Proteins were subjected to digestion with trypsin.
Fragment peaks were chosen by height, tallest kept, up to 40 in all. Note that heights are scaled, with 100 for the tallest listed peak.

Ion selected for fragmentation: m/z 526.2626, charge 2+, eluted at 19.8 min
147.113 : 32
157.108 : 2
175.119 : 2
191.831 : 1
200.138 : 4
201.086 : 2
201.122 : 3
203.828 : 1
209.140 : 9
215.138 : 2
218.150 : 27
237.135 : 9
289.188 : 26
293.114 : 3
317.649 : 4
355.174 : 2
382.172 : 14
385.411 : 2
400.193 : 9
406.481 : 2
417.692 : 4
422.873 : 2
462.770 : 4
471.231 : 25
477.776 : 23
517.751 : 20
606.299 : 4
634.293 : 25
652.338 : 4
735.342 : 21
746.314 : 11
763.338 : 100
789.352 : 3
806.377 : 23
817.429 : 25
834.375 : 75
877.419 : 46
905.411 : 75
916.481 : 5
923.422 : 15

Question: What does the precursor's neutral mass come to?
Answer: It is 1050.511 Da, since (m/z − 1.00728) × 2 gives that value.

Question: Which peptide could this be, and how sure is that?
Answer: RNEAYEAAK
How sure: 99%

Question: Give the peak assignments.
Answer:
763.338  b6
834.375  b7
905.411  b8
877.419  a8
147.113  y1
218.150  y2
289.188  y3
471.231  b4
634.293  b5
806.377  a7
735.342  a6
517.751  precursor-NH3++
382.172  b6++
746.314  b6-NH3
400.193  b3
200.138  y2-H2O
606.299  a5
317.649  b5++
417.692  b7++
652.338  y6
293.114  YE internal
201.122  y2-NH3
201.086  EA internal

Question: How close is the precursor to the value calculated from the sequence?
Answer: Error +1.2 ppm vs. calculated m/z 526.2620.

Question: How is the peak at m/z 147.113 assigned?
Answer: The ion at m/z 147.113 is y1, corresponding to the last residue (K), charge 1+.

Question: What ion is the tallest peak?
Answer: The ion observed at m/z 763.338 is b6. It represents the first 6 residues (RNEAYE), charge 1+.

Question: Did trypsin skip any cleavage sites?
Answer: Number missed: 1, directly after R1.